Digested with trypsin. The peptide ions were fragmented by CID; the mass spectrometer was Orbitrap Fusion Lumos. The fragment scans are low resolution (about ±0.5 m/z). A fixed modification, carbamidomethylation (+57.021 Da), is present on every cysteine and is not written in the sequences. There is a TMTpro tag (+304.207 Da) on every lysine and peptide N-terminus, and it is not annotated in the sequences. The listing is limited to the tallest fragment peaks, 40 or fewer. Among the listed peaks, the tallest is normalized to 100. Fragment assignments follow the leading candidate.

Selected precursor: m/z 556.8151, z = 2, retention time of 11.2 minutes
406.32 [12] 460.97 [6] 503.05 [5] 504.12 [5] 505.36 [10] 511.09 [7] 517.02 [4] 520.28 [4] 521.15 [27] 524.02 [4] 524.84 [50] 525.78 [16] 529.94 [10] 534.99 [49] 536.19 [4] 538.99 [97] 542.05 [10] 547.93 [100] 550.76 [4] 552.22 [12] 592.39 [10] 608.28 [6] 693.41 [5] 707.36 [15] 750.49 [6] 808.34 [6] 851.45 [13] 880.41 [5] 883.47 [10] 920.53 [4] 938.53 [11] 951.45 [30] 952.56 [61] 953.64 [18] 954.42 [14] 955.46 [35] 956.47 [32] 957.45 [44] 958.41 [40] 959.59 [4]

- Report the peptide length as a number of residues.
  Length: 8 residues.

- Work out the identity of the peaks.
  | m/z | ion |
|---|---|
| 521.15 | y5 |
| 608.28 | y6 |
| 707.36 | y7 |
| 406.32 | b1 |
| 505.36 | b2 |
| 592.39 | b3 |
| 693.41 | b4 |
| 750.49 | b5 |
| 851.45 | b6 |
| 938.53 | b7 |
| 920.53 | b7-H2O |
| 547.93 | prec-H2O 2+ |

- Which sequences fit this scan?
  TVSTGTSR
P(correct): 0.99

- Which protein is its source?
  Isoform 2 of Optineurin (OPTN, Q96CV9-2), residues 204 to 211.

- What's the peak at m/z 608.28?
  The identity of the m/z 608.28 peak is y6: the last 6 residues (STGTSR), charge 1+.

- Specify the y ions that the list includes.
  y5, y6 and y7.

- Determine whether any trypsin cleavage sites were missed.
  Zero.